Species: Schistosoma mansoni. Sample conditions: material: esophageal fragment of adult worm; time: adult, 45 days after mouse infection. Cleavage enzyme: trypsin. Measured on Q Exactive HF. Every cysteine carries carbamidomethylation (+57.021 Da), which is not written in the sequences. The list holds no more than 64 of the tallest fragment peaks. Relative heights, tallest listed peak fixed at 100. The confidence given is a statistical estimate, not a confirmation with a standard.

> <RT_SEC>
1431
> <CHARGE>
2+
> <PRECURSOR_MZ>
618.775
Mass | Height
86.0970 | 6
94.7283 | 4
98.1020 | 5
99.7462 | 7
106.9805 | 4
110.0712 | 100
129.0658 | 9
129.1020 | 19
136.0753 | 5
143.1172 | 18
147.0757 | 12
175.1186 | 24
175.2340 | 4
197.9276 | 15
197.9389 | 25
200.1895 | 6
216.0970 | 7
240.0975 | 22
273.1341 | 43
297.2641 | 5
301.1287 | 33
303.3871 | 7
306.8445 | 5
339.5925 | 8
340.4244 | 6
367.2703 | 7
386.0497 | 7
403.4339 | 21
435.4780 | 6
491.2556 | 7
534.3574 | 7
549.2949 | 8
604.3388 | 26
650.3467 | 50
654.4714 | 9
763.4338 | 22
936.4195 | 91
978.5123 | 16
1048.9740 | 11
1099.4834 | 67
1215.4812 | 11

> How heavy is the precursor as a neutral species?
A neutral mass of 1235.535 Da follows from (m/z − 1.00728) × 2.

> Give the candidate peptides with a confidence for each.
HYGCDISTGAR (prob. 0.99)

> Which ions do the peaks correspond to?
m/z 175.1186: y_1 +R
m/z 491.2556: y_5
m/z 604.3388: y_6 +I
m/z 936.4195: y_9 +GCD
m/z 1099.4834: y_10 +Y
m/z 301.1287: b_2 +HY
m/z 273.1341: a_2
m/z 129.0658: GA internal
m/z 86.0970: L/I immonium
m/z 110.0712: H immonium
m/z 136.0753: Y immonium